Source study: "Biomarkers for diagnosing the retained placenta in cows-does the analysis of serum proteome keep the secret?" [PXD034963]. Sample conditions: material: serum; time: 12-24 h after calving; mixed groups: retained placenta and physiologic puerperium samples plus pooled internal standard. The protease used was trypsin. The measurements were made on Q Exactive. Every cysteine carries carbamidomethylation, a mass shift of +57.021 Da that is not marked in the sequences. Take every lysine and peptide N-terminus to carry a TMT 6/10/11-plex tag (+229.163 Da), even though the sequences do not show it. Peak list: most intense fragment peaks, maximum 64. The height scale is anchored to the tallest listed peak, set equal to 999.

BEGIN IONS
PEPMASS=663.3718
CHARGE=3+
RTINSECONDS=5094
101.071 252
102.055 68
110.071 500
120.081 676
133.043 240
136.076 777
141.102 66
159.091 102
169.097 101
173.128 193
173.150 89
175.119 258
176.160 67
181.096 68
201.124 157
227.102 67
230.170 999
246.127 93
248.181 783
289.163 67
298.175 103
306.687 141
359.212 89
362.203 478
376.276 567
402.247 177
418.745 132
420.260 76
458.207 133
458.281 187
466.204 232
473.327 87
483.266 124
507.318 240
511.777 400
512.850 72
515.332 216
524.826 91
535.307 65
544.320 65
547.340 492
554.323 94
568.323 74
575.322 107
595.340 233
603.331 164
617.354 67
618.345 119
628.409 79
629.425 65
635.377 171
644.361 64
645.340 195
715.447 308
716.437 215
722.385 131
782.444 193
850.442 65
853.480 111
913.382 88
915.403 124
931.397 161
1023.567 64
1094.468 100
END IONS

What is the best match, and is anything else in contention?
1. LN[Deamidated]HQLEGLAFQMK 98%

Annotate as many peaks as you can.
101.071 -> imm. Q | 102.055 -> imm. E | 110.071 -> imm. H | 120.081 -> imm. F | 230.170 -> intact tag | 298.175 -> b3^2 | 362.203 -> b4^2 | 376.276 -> y1 | 418.745 -> b5^2 | 458.281 -> b2 | 483.266 -> b6^2 | 507.318 -> y2 | 511.777 -> b7^2 | 568.323 -> b8^2 | 595.340 -> b3 | 618.345 -> y3-17 | 635.377 -> y3 | 782.444 -> y4 | 853.480 -> y5